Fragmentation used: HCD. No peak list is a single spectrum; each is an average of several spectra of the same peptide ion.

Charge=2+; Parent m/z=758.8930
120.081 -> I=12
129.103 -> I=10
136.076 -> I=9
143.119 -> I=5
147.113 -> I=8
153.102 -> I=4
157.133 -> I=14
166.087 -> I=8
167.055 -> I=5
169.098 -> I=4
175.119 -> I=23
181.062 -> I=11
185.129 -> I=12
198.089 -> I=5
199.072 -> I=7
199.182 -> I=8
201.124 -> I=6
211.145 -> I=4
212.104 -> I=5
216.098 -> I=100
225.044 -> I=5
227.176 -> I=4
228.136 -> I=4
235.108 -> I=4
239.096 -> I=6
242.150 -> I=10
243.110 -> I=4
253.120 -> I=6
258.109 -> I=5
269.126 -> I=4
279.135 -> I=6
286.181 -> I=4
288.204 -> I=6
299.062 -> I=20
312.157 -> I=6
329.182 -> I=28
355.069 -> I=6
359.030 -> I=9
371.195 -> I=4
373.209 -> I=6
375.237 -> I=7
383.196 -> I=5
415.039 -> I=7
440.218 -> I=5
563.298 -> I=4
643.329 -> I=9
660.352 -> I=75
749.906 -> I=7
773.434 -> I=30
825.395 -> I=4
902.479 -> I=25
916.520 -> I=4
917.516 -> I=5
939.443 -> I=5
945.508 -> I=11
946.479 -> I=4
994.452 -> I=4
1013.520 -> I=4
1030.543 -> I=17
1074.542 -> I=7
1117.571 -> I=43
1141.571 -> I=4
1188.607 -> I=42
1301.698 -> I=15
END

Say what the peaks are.
175.119 y1 | 288.204 y2 | 375.237 y3 | 563.298 y5 | 660.352 y6 | 773.434 y7 | 902.479 y8 | 1030.543 y9 | 1117.571 y10 | 1188.607 y11 | 1301.698 y12 | 216.098 b2 | 329.182 b3 | 643.329 y6-NH3 | 1013.520 y9-NH3 | 198.089 b2-H2O | 199.072 b2-NH3 | 312.157 b3-NH3 | 383.196 b4-NH3 | 157.133 int(IA-CO) | 185.129 int(IA) | 201.124 int(SL) | 211.145 int(LP) | 242.150 int(QI) | 258.109 int(QE) | 371.195 int(QEL)

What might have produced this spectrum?
SQIASQELPGMSLR, probability 99%

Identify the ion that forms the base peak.
The peak at m/z 216.098 is the ion b2, which here means the first 2 residues (SQ), charge 1+.

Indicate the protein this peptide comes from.
NADH-quinone oxidoreductase subunit M (nuoM, P0AFE8), residues 450 to 463.

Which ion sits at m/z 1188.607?
Peak at m/z 1188.607, assigned y11: the last 11 residues (ASQELPGMSLR), charge 1+.

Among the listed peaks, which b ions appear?
b2 and b3.